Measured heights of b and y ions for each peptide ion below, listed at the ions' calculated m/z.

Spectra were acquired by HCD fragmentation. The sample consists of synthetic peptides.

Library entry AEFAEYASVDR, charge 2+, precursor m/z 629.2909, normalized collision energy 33
[175.12,41] = y1
[201.09,100] = b2
[274.15,1] = y5++
[290.15,10] = y2
[348.16,58] = b3
[355.68,1] = y6++
[389.21,8] = y3
[419.19,11] = b4
[420.20,2] = y7++
[476.25,39] = y4
[547.28,62] = y5
[710.35,90] = y6
[839.39,75] = y7
[910.43,67] = y8
[1057.49,42] = y9
[1186.54,1] = y10

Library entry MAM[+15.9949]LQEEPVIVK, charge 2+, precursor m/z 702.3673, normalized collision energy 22
[147.11,38] = y1
[203.08,12] = b2
[246.18,56] = y2
[350.12,98] = b3
[359.27,26] = y3
[463.20,46] = b4
[555.39,46] = y5
[591.26,46] = b5
[601.33,100] = y10++
[636.85,30] = y11++
[720.31,21] = b6
[813.47,93] = y7
[849.35,28] = b7
[941.53,77] = y8
[1045.47,12] = b9
[1054.61,63] = y9
[1158.55,17] = b10
[1201.65,10] = y10
[1257.62,19] = b11

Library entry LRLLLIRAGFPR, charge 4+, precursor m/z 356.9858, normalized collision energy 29
[136.59,1] = y2++
[175.12,7] = y1
[192.14,1] = b3++
[270.19,23] = b2
[272.17,12] = y2
[310.53,1] = y8+++
[352.20,8] = y6++
[383.28,30] = b3
[408.75,79] = y7++
[419.24,1] = y3
[437.95,15] = y11+++
[439.82,1] = b7++
[465.29,100] = y8++
[476.26,3] = y4
[496.36,24] = b4
[503.85,15] = b9++
[521.83,7] = y9++
[547.30,7] = y5
[578.37,1] = y10++
[609.44,2] = b5

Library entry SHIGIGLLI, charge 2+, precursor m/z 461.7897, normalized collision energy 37
[132.10,66] = y1
[225.10,100] = b2
[245.19,35] = y2
[338.18,43] = b3
[395.20,46] = b4
[508.29,19] = b5
[565.31,90] = b6
[678.39,52] = b7
[791.48,11] = b8

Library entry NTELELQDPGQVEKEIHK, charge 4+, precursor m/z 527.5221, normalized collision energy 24
[147.11,2] = y1
[216.10,7] = b2
[345.14,5] = b3
[388.88,18] = y10+++
[427.23,4] = y11+++
[458.22,8] = b4
[469.91,5] = y12+++
[507.61,4] = y13+++
[534.30,4] = y9++
[582.82,100] = y10++
[587.27,27] = b5
[631.33,4] = y16+++
[640.34,64] = y11++
[700.35,10] = b6
[704.36,20] = y12++
[760.91,5] = y13++
[825.43,2] = y14++

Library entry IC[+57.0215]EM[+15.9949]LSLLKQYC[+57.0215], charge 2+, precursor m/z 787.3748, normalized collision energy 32
[179.05,100] = y1
[274.12,47] = b2
[342.11,47] = y2
[403.16,26] = b3
[470.17,11] = y3
[550.20,32] = b4
[598.27,64] = y4
[616.82,4] = b10++
[663.28,7] = b5
[698.35,1] = b11++
[711.35,29] = y5
[730.83,1] = y11++
[750.32,8] = b6
[824.43,16] = y6
[863.40,15] = b7
[911.47,33] = y7
[976.48,7] = b8
[1024.55,15] = y8
[1104.58,3] = b9
[1171.58,8] = y9
[1232.64,8] = b10
[1300.63,11] = y10
[1460.66,3] = y11

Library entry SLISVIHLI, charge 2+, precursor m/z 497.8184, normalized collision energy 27
[132.10,2] = y1
[201.12,98] = b2
[245.19,4] = y2
[314.21,11] = b3
[382.24,37] = y3
[397.76,15] = y7++
[401.24,4] = b4
[495.33,19] = y4
[594.40,18] = y5
[681.43,100] = y6
[750.45,2] = b7
[794.51,80] = y7

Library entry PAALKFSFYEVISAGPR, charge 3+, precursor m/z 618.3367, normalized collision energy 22
[169.10,12] = b2
[240.13,7] = b3
[272.17,6] = y2
[300.68,9] = y6++
[329.19,30] = y3
[350.21,4] = y7++
[353.22,8] = b4
[358.21,2] = b7++
[400.23,31] = y4
[414.73,2] = y8++
[431.74,3] = b8++
[481.31,3] = b5
[487.26,100] = y5
[496.26,3] = y9++
[513.28,7] = b9++
[569.80,2] = y10++
[577.80,42] = b10++
[600.35,78] = y6
[627.33,52] = b11++
[683.87,11] = b12++
[699.41,28] = y7
[727.39,8] = b13++
[750.90,2] = y13++
[807.44,5] = y14++
[828.46,18] = y8
[842.96,13] = y15++
[862.48,5] = b8
[878.48,6] = y16++
[991.52,6] = y9
[1025.55,6] = b9
[1154.59,8] = b10
[1253.66,6] = b11

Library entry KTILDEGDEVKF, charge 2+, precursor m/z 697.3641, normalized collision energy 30
[166.09,12] = y1
[230.15,25] = b2
[294.18,100] = y2
[343.23,14] = b3
[393.25,20] = y3
[456.32,15] = b4
[522.29,9] = y4
[571.34,19] = b5
[694.34,13] = y6
[700.39,5] = b6
[823.38,12] = y7
[872.44,16] = b8
[938.41,15] = y8
[1001.48,26] = b9
[1051.49,12] = y9
[1100.55,32] = b10
[1164.58,7] = y10

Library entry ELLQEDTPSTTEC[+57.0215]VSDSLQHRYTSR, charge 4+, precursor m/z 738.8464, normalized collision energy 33
[175.12,13] = y1
[243.13,37] = b2
[262.15,2] = y2
[356.22,5] = b3
[410.21,2] = y6++
[474.24,3] = y7++
[484.28,3] = b4
[526.26,7] = y4
[530.79,3] = y8++
[536.92,3] = y13+++
[574.30,74] = y9++
[613.32,3] = b5
[631.82,20] = y10++
[675.33,100] = y11++
[682.36,3] = y5
[708.66,17] = y18+++
[724.87,54] = y12++
[728.35,6] = b6
[742.35,2] = y19+++
[804.88,85] = y13++
[819.42,2] = y6
[829.39,14] = b7
[869.40,47] = y14++
[919.93,42] = y15++
[970.45,20] = y16++
[1013.97,27] = y17++
[1062.49,38] = y18++
[1113.02,6] = y19++
[1114.53,3] = b10
[1147.60,5] = y9
[1170.53,7] = y20++

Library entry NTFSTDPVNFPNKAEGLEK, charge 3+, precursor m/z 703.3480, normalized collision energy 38
[147.11,80] = y1
[216.10,84] = b2
[276.16,32] = y2
[363.17,7] = b3
[446.26,34] = y4
[493.27,19] = y9++
[575.30,24] = y5
[646.34,36] = y6
[673.36,8] = y12++
[721.89,51] = y13++
[774.44,17] = y7
[888.48,10] = y8
[985.53,100] = y9
[1132.60,30] = y10
[1246.64,29] = y11
[1442.76,8] = y13